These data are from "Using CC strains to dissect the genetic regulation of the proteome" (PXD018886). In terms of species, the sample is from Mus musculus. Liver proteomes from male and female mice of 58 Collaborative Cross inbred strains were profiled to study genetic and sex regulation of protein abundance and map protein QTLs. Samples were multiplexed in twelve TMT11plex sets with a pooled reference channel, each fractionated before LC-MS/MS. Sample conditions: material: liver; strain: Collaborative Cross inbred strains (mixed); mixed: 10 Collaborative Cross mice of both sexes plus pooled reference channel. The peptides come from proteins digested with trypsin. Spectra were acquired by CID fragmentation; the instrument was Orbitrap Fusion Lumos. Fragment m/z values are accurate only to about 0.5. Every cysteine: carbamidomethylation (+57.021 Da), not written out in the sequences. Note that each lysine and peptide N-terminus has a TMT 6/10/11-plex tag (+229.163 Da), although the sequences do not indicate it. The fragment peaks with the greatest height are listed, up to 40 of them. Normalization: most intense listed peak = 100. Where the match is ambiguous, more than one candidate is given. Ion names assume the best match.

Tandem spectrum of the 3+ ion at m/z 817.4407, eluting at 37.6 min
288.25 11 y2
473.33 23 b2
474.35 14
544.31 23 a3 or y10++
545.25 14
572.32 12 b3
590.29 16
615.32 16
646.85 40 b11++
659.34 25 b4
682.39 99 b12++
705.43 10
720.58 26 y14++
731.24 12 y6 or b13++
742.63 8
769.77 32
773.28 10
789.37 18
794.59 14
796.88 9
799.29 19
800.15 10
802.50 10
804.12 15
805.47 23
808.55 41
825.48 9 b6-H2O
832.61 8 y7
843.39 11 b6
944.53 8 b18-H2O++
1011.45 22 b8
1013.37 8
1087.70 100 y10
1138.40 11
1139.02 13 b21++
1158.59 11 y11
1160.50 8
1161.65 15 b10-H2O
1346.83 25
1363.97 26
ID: QDVSPSPAPALAPASTSVEQLR (99%)
Elemental formula: C103[13C]4H177N28[15N]O36; Calculated mass: 2449.3016 Da; Error: -0.5 ppm; Bonds covered: 10 of 21; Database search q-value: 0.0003; Order not fixed by the main ion series: Q1-D2, P5-S6, P7-A8, P9-L11, P13-S15, T16-Q20